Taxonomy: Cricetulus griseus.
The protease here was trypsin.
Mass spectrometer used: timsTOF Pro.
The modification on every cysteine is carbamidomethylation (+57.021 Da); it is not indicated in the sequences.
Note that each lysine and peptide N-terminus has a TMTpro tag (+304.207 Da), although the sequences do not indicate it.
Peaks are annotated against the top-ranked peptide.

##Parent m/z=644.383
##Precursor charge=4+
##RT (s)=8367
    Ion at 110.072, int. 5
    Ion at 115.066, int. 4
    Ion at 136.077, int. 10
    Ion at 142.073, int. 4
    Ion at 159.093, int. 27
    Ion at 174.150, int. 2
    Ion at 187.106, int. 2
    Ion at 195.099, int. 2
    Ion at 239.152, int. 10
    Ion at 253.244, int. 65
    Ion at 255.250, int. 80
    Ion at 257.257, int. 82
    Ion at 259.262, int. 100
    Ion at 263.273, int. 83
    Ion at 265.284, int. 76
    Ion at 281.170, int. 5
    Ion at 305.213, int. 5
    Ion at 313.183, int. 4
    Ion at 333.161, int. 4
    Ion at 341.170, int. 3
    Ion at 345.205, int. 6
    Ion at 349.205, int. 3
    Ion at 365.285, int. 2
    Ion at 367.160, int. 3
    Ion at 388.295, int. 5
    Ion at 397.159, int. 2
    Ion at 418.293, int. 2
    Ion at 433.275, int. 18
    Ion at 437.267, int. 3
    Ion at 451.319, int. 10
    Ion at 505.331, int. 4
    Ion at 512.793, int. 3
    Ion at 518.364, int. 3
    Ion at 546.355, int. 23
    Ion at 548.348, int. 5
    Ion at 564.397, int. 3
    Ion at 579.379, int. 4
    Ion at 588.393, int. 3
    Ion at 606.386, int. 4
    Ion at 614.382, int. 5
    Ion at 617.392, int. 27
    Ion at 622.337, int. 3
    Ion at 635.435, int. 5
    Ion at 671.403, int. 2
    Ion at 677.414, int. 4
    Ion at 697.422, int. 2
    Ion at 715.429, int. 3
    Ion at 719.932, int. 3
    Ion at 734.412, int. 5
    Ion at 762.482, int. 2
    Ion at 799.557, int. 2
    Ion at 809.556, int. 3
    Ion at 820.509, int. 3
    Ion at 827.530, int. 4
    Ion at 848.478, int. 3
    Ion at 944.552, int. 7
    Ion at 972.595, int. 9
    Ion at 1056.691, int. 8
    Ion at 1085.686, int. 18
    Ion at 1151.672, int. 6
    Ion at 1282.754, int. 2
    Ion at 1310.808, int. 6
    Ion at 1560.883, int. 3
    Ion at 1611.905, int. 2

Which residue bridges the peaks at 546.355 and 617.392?
Observed difference: 71.037. Matching residue: alanine (A). Residue mass: 71.037.

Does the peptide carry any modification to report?
No, none to report.

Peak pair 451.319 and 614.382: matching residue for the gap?
The separation is 163.063, consistent with tyrosine (Y) at residue mass 163.063.

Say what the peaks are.
m/z 451.319: y1 +K
m/z 614.382: y2 +Y
m/z 715.429: y3 +T
m/z 433.275: b1 +Q
m/z 546.355: b2 +L
m/z 617.392: b3 +A
m/z 827.530: b5 +PI
m/z 697.422: b4-NH3
m/z 518.364: a2
m/z 136.077: immonium Y
m/z 159.093: immonium W
m/z 305.213: tag ion

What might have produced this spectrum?
QLAPIWDKLGETYK
Reliability: confident
Competing matches: none

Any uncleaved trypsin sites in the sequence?
The count is 1, after K8.

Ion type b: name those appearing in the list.
b1, b2, b3 and b5.

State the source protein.
Protein disulfide-isomerase (P4HB, Q8R4U2), residues 404 to 417; number of other genes with the same peptide: 4.